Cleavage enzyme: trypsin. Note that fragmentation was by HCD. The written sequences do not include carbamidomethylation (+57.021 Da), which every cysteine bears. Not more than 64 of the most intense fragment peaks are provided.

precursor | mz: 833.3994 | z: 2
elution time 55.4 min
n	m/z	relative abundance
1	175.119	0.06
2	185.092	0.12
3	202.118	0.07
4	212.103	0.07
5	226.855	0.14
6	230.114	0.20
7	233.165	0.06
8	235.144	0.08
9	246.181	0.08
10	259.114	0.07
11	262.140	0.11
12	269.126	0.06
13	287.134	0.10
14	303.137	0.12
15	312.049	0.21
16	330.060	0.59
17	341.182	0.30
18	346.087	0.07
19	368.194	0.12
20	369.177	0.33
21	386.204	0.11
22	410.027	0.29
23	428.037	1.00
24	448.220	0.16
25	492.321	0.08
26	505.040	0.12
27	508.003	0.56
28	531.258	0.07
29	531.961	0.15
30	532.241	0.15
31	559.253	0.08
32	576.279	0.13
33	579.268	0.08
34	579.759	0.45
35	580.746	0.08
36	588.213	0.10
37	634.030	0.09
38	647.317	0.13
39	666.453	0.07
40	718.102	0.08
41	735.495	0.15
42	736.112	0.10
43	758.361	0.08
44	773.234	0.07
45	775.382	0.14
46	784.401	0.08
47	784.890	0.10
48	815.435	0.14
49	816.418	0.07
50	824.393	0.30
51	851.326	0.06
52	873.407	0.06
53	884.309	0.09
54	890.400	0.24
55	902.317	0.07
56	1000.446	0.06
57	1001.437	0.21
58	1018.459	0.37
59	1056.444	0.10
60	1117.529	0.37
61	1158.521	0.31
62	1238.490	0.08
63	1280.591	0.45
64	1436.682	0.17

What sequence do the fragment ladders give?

The precursor at m/z 833.3994 with charge 2+ has a neutral mass of 1664.784 Da.

From a start of water plus a proton (19.018), the y ions read from the C-terminal end:
y2 262.140: +243.122 = tentatively D + K, or R + S, order unknown
y3 448.220: +186.080 = W
y4 576.279: +128.059 = Q
y5 647.317: +71.038 = A
y6 775.382: +128.065 = Q
y7 890.400: +115.018 = D
y8 1018.459: +128.059 = Q
y9 1117.529: +99.070 = V
y10 1280.591: +163.062 = Y
y? 1436.682: +156.091 = tentatively R, or G + V, order unknown
Last y ion to MH+: 229.11 = tentatively Q + T, order unknown

b series, read from the N-terminus, beginning at a proton (1.007):
b2 230.114: +229.107 = tentatively Q + T, order unknown
b3 287.134: +57.020 = G
b4 386.204: +99.070 = V

That gives <gap 229.107>GVYVQDQAQW<gap 243.122>; these steps do not settle the rest.

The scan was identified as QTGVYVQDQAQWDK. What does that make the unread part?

229.107 = QT (calculated 229.106)
243.122 = DK (calculated 243.122)
Peptide mass: 1664.779 Da (calculated).

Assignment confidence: confident
Labelled peaks:
1280.591  y10
1117.529  y9
1018.459  y8
369.177  b4-NH3
824.393  prec-H2O^2
890.400  y7
1001.437  y8-NH3
230.114  b2
1436.682  y12
448.220  y3
532.241  b5-NH3
775.382  y6
647.317  y5
576.279  y4
368.194  b4-H2O
262.140  y2
386.204  b4
287.134  b3
559.253  y4-NH3
212.103  b2-H2O
202.118  a2
531.258  b5-H2O
873.407  b8-H2O
269.126  b3-H2O
1000.446  y8-H2O